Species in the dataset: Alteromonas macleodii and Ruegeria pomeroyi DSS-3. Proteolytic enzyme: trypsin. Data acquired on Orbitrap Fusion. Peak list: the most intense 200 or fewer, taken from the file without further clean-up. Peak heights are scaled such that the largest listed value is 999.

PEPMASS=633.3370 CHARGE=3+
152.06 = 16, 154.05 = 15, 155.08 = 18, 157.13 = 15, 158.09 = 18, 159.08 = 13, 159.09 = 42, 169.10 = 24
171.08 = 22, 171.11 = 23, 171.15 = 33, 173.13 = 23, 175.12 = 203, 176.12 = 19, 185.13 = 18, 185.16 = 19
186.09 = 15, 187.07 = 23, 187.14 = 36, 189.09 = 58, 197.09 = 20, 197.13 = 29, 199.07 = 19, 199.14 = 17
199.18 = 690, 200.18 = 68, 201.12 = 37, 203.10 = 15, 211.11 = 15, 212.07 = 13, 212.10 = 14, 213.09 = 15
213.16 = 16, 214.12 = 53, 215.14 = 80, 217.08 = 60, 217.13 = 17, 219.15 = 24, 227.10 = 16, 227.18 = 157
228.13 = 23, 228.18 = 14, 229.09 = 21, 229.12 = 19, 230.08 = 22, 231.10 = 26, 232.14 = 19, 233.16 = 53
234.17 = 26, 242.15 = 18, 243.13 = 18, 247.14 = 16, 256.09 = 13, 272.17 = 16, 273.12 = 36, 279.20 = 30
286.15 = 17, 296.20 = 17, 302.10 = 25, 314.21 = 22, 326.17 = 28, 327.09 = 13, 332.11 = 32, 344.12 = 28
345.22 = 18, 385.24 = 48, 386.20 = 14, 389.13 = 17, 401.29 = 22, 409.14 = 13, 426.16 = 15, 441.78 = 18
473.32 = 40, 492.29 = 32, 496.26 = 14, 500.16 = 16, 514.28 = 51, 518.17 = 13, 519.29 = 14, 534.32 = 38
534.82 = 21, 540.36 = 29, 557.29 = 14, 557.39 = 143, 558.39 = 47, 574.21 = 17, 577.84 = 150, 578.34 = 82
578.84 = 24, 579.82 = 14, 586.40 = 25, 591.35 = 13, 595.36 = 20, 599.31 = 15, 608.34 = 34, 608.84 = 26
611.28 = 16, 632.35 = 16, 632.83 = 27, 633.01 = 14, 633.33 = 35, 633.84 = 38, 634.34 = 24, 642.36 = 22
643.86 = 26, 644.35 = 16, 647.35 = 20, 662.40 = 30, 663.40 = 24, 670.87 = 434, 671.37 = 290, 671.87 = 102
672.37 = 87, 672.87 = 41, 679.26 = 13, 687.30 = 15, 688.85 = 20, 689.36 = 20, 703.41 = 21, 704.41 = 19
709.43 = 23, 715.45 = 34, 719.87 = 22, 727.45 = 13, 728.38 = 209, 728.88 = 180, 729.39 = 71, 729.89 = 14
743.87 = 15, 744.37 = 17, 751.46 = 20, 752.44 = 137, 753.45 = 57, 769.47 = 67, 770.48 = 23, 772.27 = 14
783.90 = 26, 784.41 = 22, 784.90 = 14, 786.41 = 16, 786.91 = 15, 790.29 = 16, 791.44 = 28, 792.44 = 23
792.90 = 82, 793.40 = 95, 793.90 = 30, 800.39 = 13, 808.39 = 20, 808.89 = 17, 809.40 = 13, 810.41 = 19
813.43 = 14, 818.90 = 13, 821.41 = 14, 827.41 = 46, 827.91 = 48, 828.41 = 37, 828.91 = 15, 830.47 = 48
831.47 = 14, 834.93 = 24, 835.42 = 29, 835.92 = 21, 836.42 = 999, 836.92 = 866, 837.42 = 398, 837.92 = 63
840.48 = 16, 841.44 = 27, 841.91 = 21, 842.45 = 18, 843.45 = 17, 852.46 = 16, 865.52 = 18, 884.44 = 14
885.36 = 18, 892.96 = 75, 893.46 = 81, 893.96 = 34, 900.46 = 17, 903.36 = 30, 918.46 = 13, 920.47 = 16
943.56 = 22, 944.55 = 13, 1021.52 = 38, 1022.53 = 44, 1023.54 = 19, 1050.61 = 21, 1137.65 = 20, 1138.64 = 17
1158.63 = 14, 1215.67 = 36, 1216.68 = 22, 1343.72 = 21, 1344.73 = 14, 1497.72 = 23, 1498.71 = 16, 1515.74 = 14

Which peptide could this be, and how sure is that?
LISEDGESGQIPDLIRR (prob. 0.99)

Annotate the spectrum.
y1-NH3 158.09
GE-CO internal 159.08
IS-CO internal 173.13
y1 175.12
y1 isotope 176.12
GQ internal 186.09
GE internal 187.07
SE-CO internal 189.09
SE-H2O internal 199.07
a2 199.18
a2 isotope 200.18
IS internal 201.12
PD internal 213.09
SE internal 217.08
b2 227.18
b2 isotope 228.18
DL internal 229.12
QI internal 242.15
SGQ internal 273.12
y4(2+) 279.20
b3-H2O 296.20
EDG internal 302.10
b3 314.21
IPD internal 326.17
SED internal 332.11
y6(2+) 385.24
SGQI internal 386.20
SEDG internal 389.13
y7(2+) 441.78
y9(2+) 534.32
y9(2+) isotope 534.82
y4-NH3 540.36
y4 557.39
y4 isotope 558.39
y10(2+) 577.84
y10(2+) isotope 578.34
y10(2+) 2nd isotope 578.84
parent(3+) 633.33
y11(2+) 642.36
y12(2+) 670.87
y12(2+) isotope 671.37
y12(2+) 2nd isotope 671.87
y12(2+) 3rd isotope 672.37
y13-NH3(2+) 719.87
y13(2+) 728.38
y13(2+) isotope 728.88
y13(2+) 2nd isotope 729.39
y13(2+) 3rd isotope 729.89
y6-H2O 751.46
y6-NH3 752.44
y6-NH3 isotope 753.45
y6 769.47
y6 isotope 770.48
y14-H2O(2+) 783.90
y14-H2O(2+) isotope 784.41
y14(2+) 792.90
y14(2+) isotope 793.40
y14(2+) 2nd isotope 793.90
y15-H2O(2+) 827.41
y15-H2O(2+) isotope 827.91
y15-H2O(2+) 2nd isotope 828.41
y15-H2O(2+) 3rd isotope 828.91
y15(2+) 836.42
y15(2+) isotope 836.92
y15(2+) 2nd isotope 837.42
y15(2+) 3rd isotope 837.92
y7-NH3 865.52
y16-NH3(2+) 884.44
y16(2+) 892.96
y16(2+) isotope 893.46
y16(2+) 2nd isotope 893.96
y9-NH3 1050.61
Likely co-fragmented peptide: VNNDLGAGGGTLDEIGRLK, charge 3, m/z 633.67; its peaks: b2 214.12, y4 473.32, y5 586.40, y6 715.45, y7 830.47, y8 943.56, y12 1215.67